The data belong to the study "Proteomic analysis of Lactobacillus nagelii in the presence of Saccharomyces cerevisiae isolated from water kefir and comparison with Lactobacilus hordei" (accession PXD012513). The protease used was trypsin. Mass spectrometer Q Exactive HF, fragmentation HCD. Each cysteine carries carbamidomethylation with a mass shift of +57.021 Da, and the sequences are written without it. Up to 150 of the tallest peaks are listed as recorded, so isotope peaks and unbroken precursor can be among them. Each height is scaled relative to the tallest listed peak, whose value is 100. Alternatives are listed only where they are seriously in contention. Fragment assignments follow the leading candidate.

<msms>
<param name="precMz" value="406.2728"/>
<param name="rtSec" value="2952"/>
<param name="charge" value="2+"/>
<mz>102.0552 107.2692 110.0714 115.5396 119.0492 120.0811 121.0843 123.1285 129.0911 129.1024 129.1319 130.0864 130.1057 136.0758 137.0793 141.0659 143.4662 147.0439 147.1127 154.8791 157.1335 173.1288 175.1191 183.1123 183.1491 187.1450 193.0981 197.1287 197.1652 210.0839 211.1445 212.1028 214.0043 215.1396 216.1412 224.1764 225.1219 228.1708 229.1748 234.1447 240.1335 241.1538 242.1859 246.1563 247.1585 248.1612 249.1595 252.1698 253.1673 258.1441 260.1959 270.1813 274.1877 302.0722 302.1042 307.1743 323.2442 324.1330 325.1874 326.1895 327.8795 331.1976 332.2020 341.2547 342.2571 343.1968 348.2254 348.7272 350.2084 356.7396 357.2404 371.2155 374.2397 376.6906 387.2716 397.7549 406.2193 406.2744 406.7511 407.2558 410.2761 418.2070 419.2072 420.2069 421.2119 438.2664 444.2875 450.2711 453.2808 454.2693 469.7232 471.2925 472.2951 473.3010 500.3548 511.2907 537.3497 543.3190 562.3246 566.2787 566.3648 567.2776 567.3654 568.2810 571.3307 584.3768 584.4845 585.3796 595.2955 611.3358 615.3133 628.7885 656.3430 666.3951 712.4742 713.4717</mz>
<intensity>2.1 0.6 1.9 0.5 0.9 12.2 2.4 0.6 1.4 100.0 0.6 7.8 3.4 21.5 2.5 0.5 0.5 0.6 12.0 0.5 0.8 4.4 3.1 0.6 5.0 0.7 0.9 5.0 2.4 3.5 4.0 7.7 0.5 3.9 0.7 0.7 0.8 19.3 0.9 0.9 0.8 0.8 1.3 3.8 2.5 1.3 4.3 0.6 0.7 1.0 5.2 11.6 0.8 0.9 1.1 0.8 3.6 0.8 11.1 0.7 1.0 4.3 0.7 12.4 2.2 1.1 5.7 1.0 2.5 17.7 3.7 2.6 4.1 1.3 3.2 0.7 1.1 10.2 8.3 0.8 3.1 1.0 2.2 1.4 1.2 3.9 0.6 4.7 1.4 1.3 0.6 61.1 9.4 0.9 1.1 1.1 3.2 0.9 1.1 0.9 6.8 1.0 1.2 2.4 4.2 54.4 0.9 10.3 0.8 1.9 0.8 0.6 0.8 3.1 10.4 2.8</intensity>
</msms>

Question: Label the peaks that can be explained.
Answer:
- 147.1127: y(1)
- 260.1959: y(2)
- 374.2397: y(3)
- 471.2925: y(4)
- 584.3768: y(5)
- 712.4742: y(6)
- 356.7396: y(6)++
- 228.1708: b(2)
- 341.2547: b(3)
- 129.1024: y(1)-H2O
- 130.0864: y(1)-NH3
- 242.1859: y(2)-H2O
- 453.2808: y(4)-H2O
- 454.2693: y(4)-NH3
- 348.2254: y(6)-NH3++
- 211.1445: b(2)-NH3
- 323.2442: b(3)-H2O
- 406.2744: parent++
- 212.1028: internal PN
- 325.1874: internal IPN
- 130.1057: y(1)-H2O iso1
- 229.1748: b(2) iso1
- 326.1895: internal IPN iso1
- 342.2571: b(3) iso1
- 348.7272: y(6)-NH3++ iso1
- 357.2404: y(6)++ iso1
- 472.2951: y(4) iso1
- 473.3010: y(4) iso2
- 585.3796: y(5) iso1
- 713.4717: y(6) iso1

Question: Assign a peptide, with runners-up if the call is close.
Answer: VKIPNLK
P(correct): 99%